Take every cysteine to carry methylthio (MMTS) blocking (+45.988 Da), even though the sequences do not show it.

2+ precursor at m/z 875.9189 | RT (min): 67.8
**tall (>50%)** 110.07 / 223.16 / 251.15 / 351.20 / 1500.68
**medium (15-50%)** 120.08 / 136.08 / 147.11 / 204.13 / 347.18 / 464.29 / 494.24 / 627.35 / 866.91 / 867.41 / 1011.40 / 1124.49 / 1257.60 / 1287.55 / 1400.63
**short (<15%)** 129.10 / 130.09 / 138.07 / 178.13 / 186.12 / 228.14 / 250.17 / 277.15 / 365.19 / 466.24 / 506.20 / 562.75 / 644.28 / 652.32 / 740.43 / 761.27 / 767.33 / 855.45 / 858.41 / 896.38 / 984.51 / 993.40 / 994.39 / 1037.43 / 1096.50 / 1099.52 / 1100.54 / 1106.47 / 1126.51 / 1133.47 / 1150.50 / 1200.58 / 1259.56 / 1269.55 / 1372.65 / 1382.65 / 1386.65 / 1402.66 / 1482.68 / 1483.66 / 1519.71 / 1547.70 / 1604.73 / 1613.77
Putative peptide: HLNEGTDEDIYLFGK - near certain, 99%
Mods: none
Precursor error: +1.3 ppm
Bond coverage: 14 of 14
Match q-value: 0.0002
Protein: Beta-galactoside alpha-2,6-sialyltransferase 1 (St6gal1, P13721)
Protein positions: 378-392
Taxon: Rattus norvegicus
Residues the ladder does not order: none
Labelled peaks:
  110.07 H immonium
  120.08 F immonium
  129.10 y1-H2O
  130.09 y1-NH3
  136.08 Y immonium
  147.11 y1
  186.12 y2-H2O
  204.13 y2
  223.16 a2
  228.14 internal-LN
  251.15 b2
  277.15 internal-IY
  347.18 b3-H2O
  351.20 y3
  365.19 b3
  464.29 y4
  466.24 a4
  494.24 b4
  506.20 b9 2+
  562.75 b10 2+
  627.35 y5
  644.28 b11 2+
  740.43 y6
  767.33 b7
  855.45 y7
  866.91 prec-H2O 2+
  867.41 prec-NH3 2+
  896.38 b8
  984.51 y8
  993.40 b9-H2O
  1011.40 b9
  1099.52 y9
  1106.47 b10-H2O
  1124.49 b10
  1200.58 y10
  1257.60 y11
  1269.55 b11-H2O
  1287.55 b11
  1372.65 a12
  1386.65 y12
  1400.63 b12
  1482.68 y13-H2O
  1483.66 y13-NH3
  1500.68 y13
  1519.71 a13
  1547.70 b13
  1604.73 b14
  1613.77 y14

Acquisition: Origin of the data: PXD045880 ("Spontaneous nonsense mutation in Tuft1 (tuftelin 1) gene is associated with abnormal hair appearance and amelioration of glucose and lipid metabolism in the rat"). The origin of the sample is Rattus norvegicus. Recorded for this sample: strain: BXH6 recombinant inbred; material: liver; genotype: Tuft1 nonsense mutant. For digestion, trypsin was used. For these measurements the instrument was Orbitrap Exploris 480 and fragmentation was done by HCD.